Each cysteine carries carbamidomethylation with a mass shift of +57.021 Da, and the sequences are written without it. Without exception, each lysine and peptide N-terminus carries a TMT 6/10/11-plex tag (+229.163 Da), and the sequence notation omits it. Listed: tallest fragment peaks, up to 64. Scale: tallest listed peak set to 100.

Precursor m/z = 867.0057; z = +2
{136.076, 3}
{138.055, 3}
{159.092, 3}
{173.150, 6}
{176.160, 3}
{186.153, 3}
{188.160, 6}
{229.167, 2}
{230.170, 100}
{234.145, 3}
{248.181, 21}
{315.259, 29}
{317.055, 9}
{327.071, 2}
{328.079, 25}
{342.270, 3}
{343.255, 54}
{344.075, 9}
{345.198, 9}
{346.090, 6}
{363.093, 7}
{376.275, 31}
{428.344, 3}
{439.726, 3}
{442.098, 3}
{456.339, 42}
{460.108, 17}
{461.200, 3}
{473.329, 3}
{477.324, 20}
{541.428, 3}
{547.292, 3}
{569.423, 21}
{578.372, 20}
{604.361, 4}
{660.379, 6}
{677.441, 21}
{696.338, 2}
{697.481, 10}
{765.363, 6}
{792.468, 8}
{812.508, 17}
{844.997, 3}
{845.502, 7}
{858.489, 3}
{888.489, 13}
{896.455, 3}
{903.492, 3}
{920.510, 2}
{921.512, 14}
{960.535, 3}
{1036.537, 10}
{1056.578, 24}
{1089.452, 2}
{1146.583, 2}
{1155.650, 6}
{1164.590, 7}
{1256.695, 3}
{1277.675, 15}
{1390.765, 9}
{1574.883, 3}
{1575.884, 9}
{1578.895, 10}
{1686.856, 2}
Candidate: IILQDEDVTTK, 0.99
Molecular formula: C71[13C]8H135N15[15N]2O25; Theoretical neutral mass: 1732.0024 Da; Mass error: -3.2 ppm; Bonds covered: 10 of 10; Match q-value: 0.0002; Measured neutral mass: 1731.997 Da; Stretches of unproven order: none
Fragment matches:
230.170  intact tag
343.255  b1
456.339  b2
376.275  y1
315.259  a1
1056.578  b7
677.441  y4
569.423  b3
477.324  y2
578.372  y3
812.508  b5
1277.675  y9
921.512  y6
1036.537  y7
697.481  b4
1390.765  y10
792.468  y5
1164.590  y8
1155.650  b8
858.489  p-NH3 2+
903.492  y6-H2O
541.428  a3
1256.695  b9
428.344  a2
1146.583  y8-H2O

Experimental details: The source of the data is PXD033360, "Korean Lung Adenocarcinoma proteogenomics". Derived from Homo sapiens. Sample details: material: lung tissue; clinical group: never-smoker lung adenocarcinoma without EGFR or ALK alteration; extract: tryptic peptides, high-pH reversed-phase fraction, global proteome; fraction: 17. Protease: trypsin. Acquisition details: instrument Q Exactive, fragmentation HCD.